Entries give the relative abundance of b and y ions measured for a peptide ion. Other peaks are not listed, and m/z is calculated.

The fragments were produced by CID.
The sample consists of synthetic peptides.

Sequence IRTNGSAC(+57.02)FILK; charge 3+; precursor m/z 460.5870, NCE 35
{147.1128, 17%}(y1) {186.1237, 3%}(b3 2+) {187.1441, 3%}(y3 2+) {243.1452, 3%}(b4 2+) {260.1969, 27%}(y2) {270.1924, 5%}(b2) {271.6559, 2%}(b5 2+) {315.1719, 29%}(b6 2+) {340.6936, 21%}(y5 2+) {350.6905, 19%}(b7 2+)
{371.2401, 3%}(b3) {373.2809, 13%}(y3) {376.2122, 28%}(y6 2+) {419.7282, 10%}(y7 2+) {430.7058, 10%}(b8 2+) {448.2390, 100%}(y8 2+) {485.2831, 8%}(b4) {504.2400, 9%}(b9 2+) {505.2604, 2%}(y9 2+) {520.3494, 27%}(y4)
{542.3045, 19%}(b5) {555.7842, 6%}(y10 2+) {560.7820, 31%}(b10 2+) {617.3240, 31%}(b11 2+) {629.3365, 13%}(b6) {633.8348, 6%}(y11 2+) {680.3800, 49%}(y5) {700.3737, 10%}(b7) {751.4171, 30%}(y6) {838.4492, 2%}(y7)
{860.4043, 1%}(b8) {895.4706, 1%}(y8) {1007.4727, 1%}(b9) {1009.5135, 1%}(y9) {1120.5568, 1%}(b10)

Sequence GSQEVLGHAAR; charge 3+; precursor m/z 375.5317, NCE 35
{145.0608, 13%}(b2) {159.1002, 1%}(y3 2+) {175.1190, 2%}(y1) {227.6297, 2%}(y4 2+) {246.1561, 1%}(y2) {256.1404, 18%}(y5 2+) {273.1194, 2%}(b3) {312.6824, 19%}(y6 2+) {317.1932, 2%}(y3) {362.2166, 26%}(y7 2+)
{402.1619, 4%}(b4) {404.7010, 1%}(b8 2+) {426.7379, 54%}(y8 2+) {440.2196, 1%}(b9 2+) {454.2521, 1%}(y4) {475.7382, 1%}(b10 2+) {490.7672, 100%}(y9 2+) {501.2303, 3%}(b5) {511.2736, 1%}(y5) {534.2833, 1%}(y10 2+)
{614.3144, 3%}(b6) {624.3576, 1%}(y6) {723.4260, 1%}(y7) {852.4686, 1%}(y8)

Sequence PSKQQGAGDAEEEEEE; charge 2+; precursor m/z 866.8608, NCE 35
{277.1030, 6%}(y2) {313.1870, 19%}(b3) {377.6957, 1%}(b8 2+) {406.1456, 12%}(y3) {435.2092, 3%}(b9 2+) {441.2456, 36%}(b4) {470.7278, 1%}(b10 2+) {535.1882, 21%}(y4) {535.2491, 21%}(b11 2+) {569.3042, 56%}(b5)
{599.7704, 6%}(b12 2+) {626.3256, 19%}(b6) {664.2308, 48%}(y5) {664.2917, 48%}(b13 2+) {697.3628, 70%}(b7) {728.8130, 74%}(b14 2+) {754.3842, 21%}(b8) {774.8184, 9%}(y14 2+) {793.2734, 100%}(y6) {793.3343, 100%}(b15 2+)
{818.3345, 10%}(y15 2+) {864.3105, 1%}(y7) {869.4112, 7%}(b9) {940.4483, 55%}(b10) {979.3375, 3%}(y8) {1036.3589, 43%}(y9) {1069.4908, 83%}(b11) {1107.3960, 18%}(y10) {1164.4175, 69%}(y11) {1198.5334, 69%}(b12)
{1292.4761, 25%}(y12) {1327.5760, 59%}(b13) {1420.5347, 15%}(y13) {1456.6187, 24%}(b14) {1548.6296, 5%}(y14) {1585.6613, 2%}(b15) {1635.6616, 5%}(y15)

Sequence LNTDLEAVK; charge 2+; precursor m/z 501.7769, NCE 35
{147.1128, 3%}(y1) {228.1343, 32%}(b2) {246.1812, 2%}(y2) {280.1761, 1%}(y5 2+) {317.2183, 5%}(y3) {329.1819, 7%}(b3) {388.2134, 1%}(y7 2+) {444.2089, 4%}(b4) {445.2349, 2%}(y8 2+) {446.2609, 6%}(y4)
{557.2930, 2%}(b5) {559.3450, 10%}(y5) {674.3719, 16%}(y6) {686.3356, 2%}(b6) {757.3727, 7%}(b7) {775.4196, 100%}(y7) {856.4411, 8%}(b8) {889.4625, 12%}(y8)

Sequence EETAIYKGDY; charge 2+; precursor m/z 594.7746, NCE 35
{182.0812, 4%}(y1) {259.0925, 3%}(b2) {297.1081, 2%}(y2) {354.1296, 2%}(y3) {360.1401, 1%}(b3) {379.6896, 1%}(y6 2+) {415.2082, 1%}(y7 2+) {431.1772, 3%}(b4) {446.7242, 1%}(b8 2+) {465.7320, 4%}(y8 2+)
{482.2245, 17%}(y4) {504.2376, 3%}(b9 2+) {530.2533, 1%}(y9 2+) {544.2613, 9%}(b5) {645.2878, 100%}(y5) {707.3246, 2%}(b6) {758.3719, 30%}(y6) {829.4091, 9%}(y7) {835.4196, 1%}(b7) {892.4411, 1%}(b8)
{930.4567, 12%}(y8) {1007.4680, 5%}(b9) {1059.4993, 1%}(y9)